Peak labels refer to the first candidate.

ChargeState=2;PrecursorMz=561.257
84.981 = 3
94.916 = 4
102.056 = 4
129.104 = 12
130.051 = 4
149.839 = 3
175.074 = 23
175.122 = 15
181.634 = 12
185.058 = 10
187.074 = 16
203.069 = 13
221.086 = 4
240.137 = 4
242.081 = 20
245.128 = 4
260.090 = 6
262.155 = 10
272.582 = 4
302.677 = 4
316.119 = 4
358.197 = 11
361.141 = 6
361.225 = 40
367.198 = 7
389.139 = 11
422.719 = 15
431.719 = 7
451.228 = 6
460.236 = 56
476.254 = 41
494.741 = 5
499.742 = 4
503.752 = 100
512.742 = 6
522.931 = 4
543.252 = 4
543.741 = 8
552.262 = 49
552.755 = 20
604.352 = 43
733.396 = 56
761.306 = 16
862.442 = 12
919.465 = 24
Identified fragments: 175.122 y1 | 262.155 y2 | 361.225 y3 | 476.254 y4 | 604.352 y5 | 302.677 y5^2 | 733.396 y6 | 367.198 y6^2 | 862.442 y7 | 431.719 y7^2 | 919.465 y8 | 460.236 y8^2 | 503.752 y9^2 | 203.069 b2 | 260.090 b3 | 389.139 b4 | 761.306 b7 | 245.128 y2-17 | 358.197 y6-18^2 | 422.719 y7-18^2 | 451.228 y8-18^2 | 494.741 y9-18^2 | 185.058 b2-18 | 242.081 b3-18 | 175.074 a2 | 361.141 a4 | 552.262 precursor-18^2 | 552.755 precursor-17^2 | 187.074 int GE | 316.119 int GEE | 102.056 imm E
Peptide candidates:
1. DSGEEKDVSR: 99%
Formula: C43H72N14O21
Share of listed intensity explained: 90%
Cleavages seen: 9 of 9
Observed mass: 1120.499 Da
Residues the ladder does not order: none

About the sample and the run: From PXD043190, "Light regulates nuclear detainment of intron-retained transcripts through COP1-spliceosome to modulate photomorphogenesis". organism=Arabidopsis thaliana. Sample details: genotype: DCS1 overexpression (YFP tag); treatment: immunoprecipitation bait DCS1 (YFP tag). The proteins underwent trypsin digestion. Spectra were recorded on Orbitrap Fusion using HCD fragmentation.